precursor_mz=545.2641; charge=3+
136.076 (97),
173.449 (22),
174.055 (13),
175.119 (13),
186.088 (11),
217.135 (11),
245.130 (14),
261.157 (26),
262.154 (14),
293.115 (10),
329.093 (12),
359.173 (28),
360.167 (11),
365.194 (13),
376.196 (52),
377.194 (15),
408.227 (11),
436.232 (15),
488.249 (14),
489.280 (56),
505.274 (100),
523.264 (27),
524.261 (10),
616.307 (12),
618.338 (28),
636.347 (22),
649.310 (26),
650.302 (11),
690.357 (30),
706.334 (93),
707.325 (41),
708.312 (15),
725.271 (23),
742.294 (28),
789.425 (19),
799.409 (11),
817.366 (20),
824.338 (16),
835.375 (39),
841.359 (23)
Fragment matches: 136.076 imm(Y), 175.119 y1, 262.154 y2, 293.115 int YE, 359.173 y3-NH3, 365.194 b3, 376.196 y3, 436.232 b4, 489.280 y4, 523.264 b5, 618.338 b6-H2O, 636.347 b6, 649.310 y5, 706.334 y6, 799.409 b7, 817.366 y7-H2O, 835.375 y7
ID: LNHASIYEGC[+57.0215]INSR
Conf.: 99%
Next best: n/a
Formula: C68H108N22O23S
Theoretical neutral mass: 1632.7678 Da
Precursor mass error: +1.6 ppm
Explained intensity: 54%
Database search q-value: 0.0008
Protein: 8-amino-7-oxononanoate synthase (bioF, D5RDM5)
Location: 120-133
Taxon: Fusobacterium nucleatum
Stretches of unproven order: L1-H3

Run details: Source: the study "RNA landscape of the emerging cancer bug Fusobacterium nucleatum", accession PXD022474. Species of origin: Fusobacterium nucleatum subsp. nucleatum ATCC 23726. Conditions of this sample: strain: ATCC 23726. Digestion of the proteins employed trypsin. These are HCD spectra acquired on Orbitrap Fusion.